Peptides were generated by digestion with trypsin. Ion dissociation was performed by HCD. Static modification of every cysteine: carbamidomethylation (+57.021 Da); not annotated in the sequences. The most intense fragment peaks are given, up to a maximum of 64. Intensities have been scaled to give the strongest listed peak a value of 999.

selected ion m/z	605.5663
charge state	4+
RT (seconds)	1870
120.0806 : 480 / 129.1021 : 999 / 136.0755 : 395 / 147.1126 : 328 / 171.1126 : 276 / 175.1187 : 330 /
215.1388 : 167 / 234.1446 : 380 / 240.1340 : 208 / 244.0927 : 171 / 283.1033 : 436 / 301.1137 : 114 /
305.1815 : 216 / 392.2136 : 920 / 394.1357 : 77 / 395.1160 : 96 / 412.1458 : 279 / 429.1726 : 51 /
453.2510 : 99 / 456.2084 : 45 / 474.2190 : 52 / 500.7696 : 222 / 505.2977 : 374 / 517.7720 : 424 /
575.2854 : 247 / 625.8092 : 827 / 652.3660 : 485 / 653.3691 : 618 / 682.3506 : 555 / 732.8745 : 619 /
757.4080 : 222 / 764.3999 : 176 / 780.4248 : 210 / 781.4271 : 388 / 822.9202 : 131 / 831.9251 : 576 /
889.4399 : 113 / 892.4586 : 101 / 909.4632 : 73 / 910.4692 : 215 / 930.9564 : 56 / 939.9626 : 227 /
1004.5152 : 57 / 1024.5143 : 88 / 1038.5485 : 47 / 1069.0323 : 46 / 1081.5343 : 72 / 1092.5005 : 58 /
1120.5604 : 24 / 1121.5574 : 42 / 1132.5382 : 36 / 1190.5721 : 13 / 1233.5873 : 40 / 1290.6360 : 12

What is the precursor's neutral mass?
In daltons, 2418.236, from (m/z − 1.00728) × 4.

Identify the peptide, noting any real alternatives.
LGIEKTDPTTLTDEEINRFAR [99%]

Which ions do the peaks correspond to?
immonium F 120.0806
b2 171.1126
y1 175.1187
y7 2+ 453.2510
int EKTD 474.2190
y8 2+ 517.7720
y9 2+ 575.2854
y10 2+ 625.8092
y11 2+ 682.3506
y12 2+ 732.8745
b7 757.4080
y14-H2O 2+ 822.9202
y14 2+ 831.9251
y15 2+ 889.4399
y16-H2O 2+ 930.9564
y16 2+ 939.9626
b10-H2O 1038.5485
y9-NH3 1132.5382
y10-NH3 1233.5873

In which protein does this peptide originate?
C-1-tetrahydrofolate synthase, cytoplasmic (MTHFD1, P11586), residues 500 to 520.

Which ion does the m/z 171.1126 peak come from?
At m/z 171.1126 the ion is b2, which denotes the first 2 residues (LG), charge 1+.

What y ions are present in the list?
y1, y7, y8, y9, y10, y11, y12, y14, y15 and y16.